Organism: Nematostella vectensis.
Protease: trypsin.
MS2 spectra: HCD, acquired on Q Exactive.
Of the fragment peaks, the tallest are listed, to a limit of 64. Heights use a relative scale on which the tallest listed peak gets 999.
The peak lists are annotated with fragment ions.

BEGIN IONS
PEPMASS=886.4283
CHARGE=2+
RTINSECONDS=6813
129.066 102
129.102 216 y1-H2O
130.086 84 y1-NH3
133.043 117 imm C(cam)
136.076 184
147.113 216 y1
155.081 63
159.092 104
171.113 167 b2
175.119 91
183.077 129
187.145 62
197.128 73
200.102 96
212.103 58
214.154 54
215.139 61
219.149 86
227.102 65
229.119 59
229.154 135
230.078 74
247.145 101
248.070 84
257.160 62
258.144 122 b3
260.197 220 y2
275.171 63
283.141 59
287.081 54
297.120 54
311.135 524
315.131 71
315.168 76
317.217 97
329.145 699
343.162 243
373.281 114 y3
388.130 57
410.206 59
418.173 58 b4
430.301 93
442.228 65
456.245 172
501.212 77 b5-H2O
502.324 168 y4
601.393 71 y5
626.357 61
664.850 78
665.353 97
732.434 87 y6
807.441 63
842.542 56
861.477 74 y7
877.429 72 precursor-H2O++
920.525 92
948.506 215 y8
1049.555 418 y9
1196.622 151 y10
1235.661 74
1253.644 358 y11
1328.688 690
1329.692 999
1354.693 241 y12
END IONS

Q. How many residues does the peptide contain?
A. The peptide has 16 residues.

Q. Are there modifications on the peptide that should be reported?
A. Yes, modified as follows: carbamidomethylation on C4.

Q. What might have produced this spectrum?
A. IGSC(+57.02)TGFTSEMVEILK [90%]

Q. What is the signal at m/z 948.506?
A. The ion at m/z 948.506 is y8, corresponding to the last 8 residues (SEMVEILK), charge 1+.

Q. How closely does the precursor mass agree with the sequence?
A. The expected m/z is 886.4339, making the error -6.3 ppm.

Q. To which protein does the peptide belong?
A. Phosphonoacetaldehyde hydrolase (NEMVEDRAFT_v1g244396, A7SCZ3), residues 188 to 203.